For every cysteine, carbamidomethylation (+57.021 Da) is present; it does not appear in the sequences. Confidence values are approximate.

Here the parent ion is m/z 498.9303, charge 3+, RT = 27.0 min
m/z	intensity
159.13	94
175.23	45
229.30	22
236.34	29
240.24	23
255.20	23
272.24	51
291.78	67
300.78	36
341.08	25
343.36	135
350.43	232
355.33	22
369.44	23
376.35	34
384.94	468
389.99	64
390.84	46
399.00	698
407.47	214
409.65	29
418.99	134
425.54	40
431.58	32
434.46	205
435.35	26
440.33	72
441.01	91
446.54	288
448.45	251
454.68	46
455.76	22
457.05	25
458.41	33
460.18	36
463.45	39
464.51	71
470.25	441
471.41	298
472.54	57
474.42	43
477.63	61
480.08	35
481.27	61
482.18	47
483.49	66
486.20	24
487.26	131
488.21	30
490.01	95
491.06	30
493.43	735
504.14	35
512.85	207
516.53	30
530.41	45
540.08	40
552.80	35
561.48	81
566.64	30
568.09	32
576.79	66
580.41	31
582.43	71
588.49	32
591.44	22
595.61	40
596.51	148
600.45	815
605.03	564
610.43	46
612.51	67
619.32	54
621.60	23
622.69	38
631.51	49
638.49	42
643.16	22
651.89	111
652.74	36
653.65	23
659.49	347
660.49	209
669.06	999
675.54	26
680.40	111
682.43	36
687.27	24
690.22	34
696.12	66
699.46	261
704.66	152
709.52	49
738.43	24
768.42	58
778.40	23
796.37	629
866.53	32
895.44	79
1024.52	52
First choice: SAQSREHVEKAPR
Certainty: 0.99
Mods: none
Backbone bonds with an ion: 12 of 12
Source protein: Cytoplasmic 60S subunit biogenesis factor ZNF622 (ZNF622, A0A6J0SKP5)
Position in protein: 179-191
Organism: Pogona vitticeps
Measured neutral mass: 1493.769 Da
Residues whose order the peaks leave open: none
Matched peaks:
ion	m/z
y1	175.23
y2	272.24
y3	343.36
y5	600.45
y6	699.46
y6++	350.43
y7++	418.99
y9++	561.48
y10++	605.03
y11++	669.06
y11+++	446.54
y12++	704.66
y12+++	470.25
b2	159.13
b5	530.41
b6	659.49
b7	796.37
b7++	399.00
b8	895.44
b8++	448.45
b9	1024.52
b9++	512.85
b10+++	384.94
b12-H2O++	651.89

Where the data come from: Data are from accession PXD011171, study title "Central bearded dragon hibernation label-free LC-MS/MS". Sample: Pogona vitticeps. The enzyme used for digestion was trypsin. The spectra were recorded on Orbitrap Fusion Lumos. The fragment scans are low resolution (about ±0.5 m/z).